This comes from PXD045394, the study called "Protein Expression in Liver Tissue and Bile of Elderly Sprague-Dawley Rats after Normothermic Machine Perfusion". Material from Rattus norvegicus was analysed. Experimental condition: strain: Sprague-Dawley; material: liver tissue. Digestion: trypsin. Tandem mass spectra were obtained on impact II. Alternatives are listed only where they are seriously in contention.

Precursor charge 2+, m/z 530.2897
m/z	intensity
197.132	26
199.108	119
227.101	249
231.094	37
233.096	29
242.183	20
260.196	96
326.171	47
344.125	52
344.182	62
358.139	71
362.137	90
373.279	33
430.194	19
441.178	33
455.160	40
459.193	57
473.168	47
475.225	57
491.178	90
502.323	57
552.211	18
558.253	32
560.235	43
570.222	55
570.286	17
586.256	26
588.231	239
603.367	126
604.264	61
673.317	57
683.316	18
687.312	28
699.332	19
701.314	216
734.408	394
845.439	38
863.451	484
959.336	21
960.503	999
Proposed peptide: VPEMTEILK
Estimated confidence: very strong
Modifications: none; Molecular formula: C47H82N10O15S; Monoisotopic mass: 1058.5682 Da; Precursor mass error: -3.1 ppm; Matched intensity: 85%; Backbone bonds with an ion: 7 of 8; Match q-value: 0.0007; From protein: Electron transfer flavoprotein subunit alpha, mitochondrial (Etfa, P13803); Protein positions: 323-331; Peptide ends: one end was not made by the enzyme
Fragment ions:
197.132	26	b2
199.108	119	internal-PE-CO
227.101	249	internal-PE
231.094	37	?
233.096	29	internal-MT
242.183	20	y2-H2O
260.196	96	y2
326.171	47	b3
344.125	52	internal-EMT-H2O
344.182	62	internal-TEI
358.139	71	internal-PEM
362.137	90	internal-EMT
373.279	33	y3
430.194	19	?
441.178	33	?
455.160	40	?
459.193	57	?
473.168	47	?
475.225	57	?
491.178	90	internal-EMTE
502.323	57	y4
552.211	18	?
558.253	32	b5
560.235	43	?
570.222	55	?
570.286	17	?
586.256	26	?
588.231	239	internal-PEMTE
603.367	126	y5
604.264	61	?
673.317	57	?
683.316	18	?
687.312	28	?
699.332	19	?
701.314	216	internal-PEMTEI
734.408	394	y6
845.439	38	y7-H2O
863.451	484	y7
959.336	21	?
960.503	999	y8